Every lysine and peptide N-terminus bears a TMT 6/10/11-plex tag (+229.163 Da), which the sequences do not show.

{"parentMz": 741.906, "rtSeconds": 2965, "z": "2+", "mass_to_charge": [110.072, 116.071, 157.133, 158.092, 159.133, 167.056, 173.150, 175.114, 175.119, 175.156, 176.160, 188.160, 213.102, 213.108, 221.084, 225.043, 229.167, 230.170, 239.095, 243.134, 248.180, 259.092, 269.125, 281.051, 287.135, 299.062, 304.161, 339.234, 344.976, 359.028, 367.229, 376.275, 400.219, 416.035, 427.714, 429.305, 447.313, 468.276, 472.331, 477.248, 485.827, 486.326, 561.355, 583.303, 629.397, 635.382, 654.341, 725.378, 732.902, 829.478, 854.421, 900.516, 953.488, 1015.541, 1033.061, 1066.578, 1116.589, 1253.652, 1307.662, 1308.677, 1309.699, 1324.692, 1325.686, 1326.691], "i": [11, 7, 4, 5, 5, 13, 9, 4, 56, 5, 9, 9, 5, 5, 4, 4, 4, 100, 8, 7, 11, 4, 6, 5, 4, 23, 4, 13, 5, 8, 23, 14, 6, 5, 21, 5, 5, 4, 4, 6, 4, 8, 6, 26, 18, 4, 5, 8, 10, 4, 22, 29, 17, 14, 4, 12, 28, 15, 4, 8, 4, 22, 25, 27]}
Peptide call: HTDAAEVLLER
Estimated confidence: 99%
Cleavages seen: 10 of 10; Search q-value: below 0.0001; Organism: Equus caballus; Neutral mass: 1481.797 Da; Order taken from the database: none
Fragment annotation:
y1	175.119
y2	304.161
y5	629.397
y7	829.478
y8	900.516
y9	1015.541
y10	1116.589
b1	367.229
b2	468.276
b3	583.303
b4	654.341
b5	725.378
b6	854.421
b6²⁺	427.714
b7	953.488
b7²⁺	477.248
b8	1066.578
y1-NH3	158.092
y2-NH3	287.135
y3-NH3	400.219
a1	339.234
precursor-H2O²⁺	732.902
LE internal	243.134
H immonium	110.072
whole tag	230.170

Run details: Sample from Equus caballus. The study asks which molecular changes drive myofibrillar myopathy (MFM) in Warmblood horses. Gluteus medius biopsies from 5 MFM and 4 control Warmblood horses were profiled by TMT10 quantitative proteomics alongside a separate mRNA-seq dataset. Sample details: strain: Warmblood; material: gluteus medius muscle; mixed groups: myofibrillar myopathy and control horses in one TMT10 set; extract: RIPA buffer protein extract, tryptic peptides. The enzyme used for digestion was trypsin. The spectra were recorded on Q Exactive HF.